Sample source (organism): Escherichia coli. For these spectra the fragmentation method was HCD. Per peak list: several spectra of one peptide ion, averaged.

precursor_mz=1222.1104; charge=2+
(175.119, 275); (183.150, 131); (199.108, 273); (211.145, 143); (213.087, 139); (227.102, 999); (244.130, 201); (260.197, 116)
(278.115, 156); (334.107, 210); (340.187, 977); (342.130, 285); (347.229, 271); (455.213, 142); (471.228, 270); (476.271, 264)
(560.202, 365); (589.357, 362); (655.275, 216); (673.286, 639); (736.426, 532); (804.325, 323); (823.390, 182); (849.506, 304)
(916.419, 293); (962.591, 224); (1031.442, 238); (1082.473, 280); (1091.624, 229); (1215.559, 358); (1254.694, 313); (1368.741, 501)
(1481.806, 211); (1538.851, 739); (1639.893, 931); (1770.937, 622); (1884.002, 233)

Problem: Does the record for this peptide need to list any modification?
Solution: Negative.

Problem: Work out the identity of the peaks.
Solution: int PE-CO at 199.11, int DP at 213.09, int PE at 227.10, y2+ at 260.20, int NY at 278.12, b3+ at 334.11, int PEL at 340.19, int DPE at 342.13, y3+ at 347.23, int DPEL at 455.21, int PELM at 471.23, y4+ at 476.27, b5+ at 560.20, y5+ at 589.36, b6-H2O+ at 655.28, b6+ at 673.29, y6+ at 736.43, b7+ at 804.33, y7+ at 849.51, y8+ at 962.59, y9+ at 1091.62, y10+ at 1254.69, y11+ at 1368.74, y13+ at 1538.85, y14+ at 1639.89, y15+ at 1770.94, y16+ at 1884.00

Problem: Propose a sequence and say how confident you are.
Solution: MSDPELMTGLNYELLFLESLK
Estimated confidence: 99%

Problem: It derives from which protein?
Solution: Uncharacterized HTH-type transcriptional regulator YdcI (ydcI, P77171), residues 158 to 178.

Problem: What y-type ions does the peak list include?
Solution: y2, y3, y4, y5, y6, y7, y8, y9, y10, y11, y13, y14, y15 and y16.

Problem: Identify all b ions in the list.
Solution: b3, b5, b6 and b7.

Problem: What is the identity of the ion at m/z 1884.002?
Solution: The ion y16+ gives the peak at m/z 1884.002; it corresponds to the last 16 residues (LMTGLNYELLFLESLK), charge 1+.